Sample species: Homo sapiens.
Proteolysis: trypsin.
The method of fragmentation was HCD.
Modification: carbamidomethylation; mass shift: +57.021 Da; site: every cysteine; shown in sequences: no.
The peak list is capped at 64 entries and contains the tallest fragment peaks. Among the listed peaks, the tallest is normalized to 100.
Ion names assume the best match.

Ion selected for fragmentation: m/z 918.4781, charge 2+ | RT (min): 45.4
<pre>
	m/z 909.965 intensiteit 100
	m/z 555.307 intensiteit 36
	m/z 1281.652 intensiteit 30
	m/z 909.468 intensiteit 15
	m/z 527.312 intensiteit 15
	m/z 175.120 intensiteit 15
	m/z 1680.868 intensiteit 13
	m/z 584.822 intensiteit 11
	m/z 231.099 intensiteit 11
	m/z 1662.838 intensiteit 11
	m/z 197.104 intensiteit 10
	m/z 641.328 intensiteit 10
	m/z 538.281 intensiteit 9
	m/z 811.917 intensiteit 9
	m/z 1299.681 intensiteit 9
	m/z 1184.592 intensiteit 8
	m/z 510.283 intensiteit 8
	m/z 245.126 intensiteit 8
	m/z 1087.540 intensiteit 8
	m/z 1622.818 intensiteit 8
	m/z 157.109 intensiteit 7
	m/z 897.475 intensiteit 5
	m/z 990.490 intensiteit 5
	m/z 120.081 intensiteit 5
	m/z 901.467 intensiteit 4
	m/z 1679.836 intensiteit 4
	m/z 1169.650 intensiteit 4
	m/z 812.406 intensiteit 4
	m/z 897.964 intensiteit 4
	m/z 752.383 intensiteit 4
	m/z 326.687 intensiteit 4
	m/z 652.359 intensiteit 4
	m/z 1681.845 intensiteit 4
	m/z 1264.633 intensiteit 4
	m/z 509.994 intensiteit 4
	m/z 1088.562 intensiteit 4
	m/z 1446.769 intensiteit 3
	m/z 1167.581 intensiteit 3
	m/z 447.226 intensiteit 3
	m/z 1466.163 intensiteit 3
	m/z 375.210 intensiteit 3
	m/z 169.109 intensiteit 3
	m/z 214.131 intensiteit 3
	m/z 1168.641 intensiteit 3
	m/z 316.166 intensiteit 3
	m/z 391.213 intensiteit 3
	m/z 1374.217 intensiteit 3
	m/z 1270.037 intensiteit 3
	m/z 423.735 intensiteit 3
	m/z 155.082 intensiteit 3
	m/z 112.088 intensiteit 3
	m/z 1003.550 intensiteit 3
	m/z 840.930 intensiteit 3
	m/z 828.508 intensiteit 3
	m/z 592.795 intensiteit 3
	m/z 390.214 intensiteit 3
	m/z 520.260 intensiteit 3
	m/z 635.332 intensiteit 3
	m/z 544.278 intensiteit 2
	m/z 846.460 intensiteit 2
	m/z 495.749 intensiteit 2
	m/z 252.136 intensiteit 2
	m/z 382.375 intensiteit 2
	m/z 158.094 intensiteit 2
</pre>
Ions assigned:
175.120  y1 +R
390.214  y4 +GAS
447.226  y9++
990.490  y10 +P
495.749  y10++
1087.540  y11 +P
544.278  y11++
1184.592  y12 +P
592.795  y12++
1281.652  y13 +P
641.328  y13++
1622.818  y16 +PPF
811.917  y16++
1679.836  y17 +G
214.131  b2 +RG
555.307  b5 +PPF
652.359  b6 +P
846.460  b8 +PP
1168.641  b12
584.822  b12++
1299.681  b13 +M
1446.769  b14 +F
752.383  b15++ +G
157.109  y1-H2O
158.094  y1-NH3
245.126  y2-NH3
316.166  y3-NH3
520.260  y5-NH3
1167.581  y12-NH3
1264.633  y13-NH3
1662.838  y17-NH3
197.104  b2-NH3
391.213  b4-NH3
538.281  b5-NH3
635.332  b6-NH3
527.312  a5
909.468  parent-H2O++
909.965  parent-NH3++
155.082  GP internal
252.136  GPP internal
112.088  imm. R-NH3
120.081  imm. F
ID: RGPPFPPPPPGAMFGASR 0.99
Molecular formula: C85H126N24O20S; Theoretical neutral mass: 1834.9301 Da; Mass error: +6.3 ppm; Intensity explained: 80%; Cleavages seen: 12 of 17; Observed mass: 1834.942 Da